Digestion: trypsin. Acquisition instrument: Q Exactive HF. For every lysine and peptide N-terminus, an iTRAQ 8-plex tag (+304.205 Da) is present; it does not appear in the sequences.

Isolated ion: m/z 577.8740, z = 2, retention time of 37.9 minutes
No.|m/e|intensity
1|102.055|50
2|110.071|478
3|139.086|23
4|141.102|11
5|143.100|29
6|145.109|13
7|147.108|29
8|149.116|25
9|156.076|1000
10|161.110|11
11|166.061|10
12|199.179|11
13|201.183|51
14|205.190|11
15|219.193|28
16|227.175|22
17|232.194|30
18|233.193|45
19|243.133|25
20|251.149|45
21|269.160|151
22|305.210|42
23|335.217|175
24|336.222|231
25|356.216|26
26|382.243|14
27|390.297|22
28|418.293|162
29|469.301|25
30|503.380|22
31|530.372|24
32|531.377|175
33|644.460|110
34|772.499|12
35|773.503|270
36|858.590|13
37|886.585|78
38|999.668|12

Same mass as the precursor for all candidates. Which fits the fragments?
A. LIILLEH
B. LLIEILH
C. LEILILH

Candidate B, LLIEILH.

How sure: strong
Peak identities: Imm-E (102.055) | Imm-H (110.071) | y(1) (156.076) | int(LI-CO) (199.179) | int(LI) (227.175) | int(IE) (243.133) | y(2)-H2O (251.149) | y(2) (269.160) | tag ion (305.210) | int(LIE) (356.216) | y(3) (382.243) | a(1) (390.297) | b(1) (418.293) | int(LIEI) (469.301) | a(2) (503.380) | b(2) (531.377) | b(3) (644.460) | b(4) (773.503) | a(5) (858.590) | b(5) (886.585) | b(6) (999.668)